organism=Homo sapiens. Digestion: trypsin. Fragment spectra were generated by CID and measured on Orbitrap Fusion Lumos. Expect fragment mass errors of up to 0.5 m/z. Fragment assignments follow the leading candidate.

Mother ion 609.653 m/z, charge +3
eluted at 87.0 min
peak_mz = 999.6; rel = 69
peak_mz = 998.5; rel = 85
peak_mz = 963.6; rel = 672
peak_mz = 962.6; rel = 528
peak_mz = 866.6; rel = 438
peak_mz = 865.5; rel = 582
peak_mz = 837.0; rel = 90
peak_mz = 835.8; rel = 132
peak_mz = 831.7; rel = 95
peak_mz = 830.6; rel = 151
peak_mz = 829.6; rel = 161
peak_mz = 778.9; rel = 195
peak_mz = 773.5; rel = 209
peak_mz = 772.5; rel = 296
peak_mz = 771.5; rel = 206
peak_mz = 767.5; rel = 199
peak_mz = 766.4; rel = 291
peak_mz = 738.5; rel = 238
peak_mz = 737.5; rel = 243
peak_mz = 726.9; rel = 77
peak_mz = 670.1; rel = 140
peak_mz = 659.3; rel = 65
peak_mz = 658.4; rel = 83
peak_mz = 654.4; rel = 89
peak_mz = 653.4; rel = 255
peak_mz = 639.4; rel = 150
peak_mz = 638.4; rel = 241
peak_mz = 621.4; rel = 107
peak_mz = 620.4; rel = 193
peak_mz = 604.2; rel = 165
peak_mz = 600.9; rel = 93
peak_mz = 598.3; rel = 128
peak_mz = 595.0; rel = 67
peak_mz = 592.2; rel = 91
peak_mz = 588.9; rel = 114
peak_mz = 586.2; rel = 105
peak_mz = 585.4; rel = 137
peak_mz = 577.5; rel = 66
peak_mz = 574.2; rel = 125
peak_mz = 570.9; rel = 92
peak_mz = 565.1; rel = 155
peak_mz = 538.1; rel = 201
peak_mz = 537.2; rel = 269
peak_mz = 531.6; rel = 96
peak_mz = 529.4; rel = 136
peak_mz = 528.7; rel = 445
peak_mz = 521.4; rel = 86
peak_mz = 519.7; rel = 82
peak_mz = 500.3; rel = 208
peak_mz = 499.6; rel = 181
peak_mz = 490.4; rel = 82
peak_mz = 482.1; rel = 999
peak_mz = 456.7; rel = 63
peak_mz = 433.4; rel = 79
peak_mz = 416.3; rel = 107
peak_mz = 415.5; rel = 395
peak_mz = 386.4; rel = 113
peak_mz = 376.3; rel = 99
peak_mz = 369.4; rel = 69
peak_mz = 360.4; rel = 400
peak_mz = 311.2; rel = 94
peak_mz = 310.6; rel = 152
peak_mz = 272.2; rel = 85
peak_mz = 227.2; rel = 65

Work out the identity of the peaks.
y2 = 272.2; b4++ = 369.4; y8++ or b6++ = 482.1; b7++ = 531.6; b3-H2O = 620.4; b3 = 638.4; y5 = 653.4; y5 isotope = 654.4; b4 = 737.5; y6 = 766.4; y7 or b5 = 865.5; y8 = 962.6

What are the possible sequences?
(tmt)-C(cam)FTVQPVLDEHPR (99%)

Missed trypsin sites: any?
No missed cleavages.

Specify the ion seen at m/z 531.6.
It is b7++ at m/z 531.6: the first 7 residues (CFTVQPV), charge 2+.

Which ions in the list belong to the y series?
y2, y5, y6 and y8.